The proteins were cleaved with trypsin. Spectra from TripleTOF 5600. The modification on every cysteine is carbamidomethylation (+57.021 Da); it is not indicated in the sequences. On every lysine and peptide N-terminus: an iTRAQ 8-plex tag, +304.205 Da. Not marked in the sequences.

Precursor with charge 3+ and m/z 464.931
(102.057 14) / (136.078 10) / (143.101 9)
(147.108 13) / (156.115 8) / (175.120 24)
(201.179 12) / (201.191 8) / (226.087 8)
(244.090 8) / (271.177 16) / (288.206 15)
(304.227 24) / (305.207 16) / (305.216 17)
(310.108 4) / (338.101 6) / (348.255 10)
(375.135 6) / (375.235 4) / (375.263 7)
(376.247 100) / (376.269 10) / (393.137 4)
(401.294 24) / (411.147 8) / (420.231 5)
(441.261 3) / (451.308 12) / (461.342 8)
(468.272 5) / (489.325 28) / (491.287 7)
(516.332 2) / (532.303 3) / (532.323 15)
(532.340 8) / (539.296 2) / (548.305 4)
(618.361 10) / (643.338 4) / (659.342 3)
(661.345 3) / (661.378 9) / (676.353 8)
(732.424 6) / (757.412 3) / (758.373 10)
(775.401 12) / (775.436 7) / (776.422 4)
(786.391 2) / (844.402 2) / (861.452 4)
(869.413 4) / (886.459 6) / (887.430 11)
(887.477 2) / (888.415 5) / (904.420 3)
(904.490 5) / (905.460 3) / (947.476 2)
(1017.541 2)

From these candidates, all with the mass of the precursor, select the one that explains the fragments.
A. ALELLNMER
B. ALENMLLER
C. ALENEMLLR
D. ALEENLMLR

Candidate C: ALENEMLLR.

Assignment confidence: 0.99
Interpreted peaks:
- 175.120: y(1) +R
- 288.206: y(2) +L
- 401.294: y(3) +L
- 532.323: y(4) +M
- 661.378: y(5) +E
- 775.401: y(6) +N
- 904.490: y(7) +E
- 1017.541: y(8) +L
- 376.247: b(1) +A
- 489.325: b(2) +L
- 618.361: b(3) +E
- 732.424: b(4) +N
- 861.452: b(5) +E
- 271.177: y(2)-NH3
- 643.338: y(5)-H2O
- 757.412: y(6)-H2O
- 758.373: y(6)-NH3
- 886.459: y(7)-H2O
- 887.430: y(7)-NH3
- 844.402: b(5)-NH3
- 348.255: a(1)
- 461.342: a(2)
- 226.087: int(EN-H2O)
- 244.090: int(EN)
- 375.135: int(NEM)
- 102.057: imm E
- 305.216: whole tag
- 887.477: y(7)-H2O M+1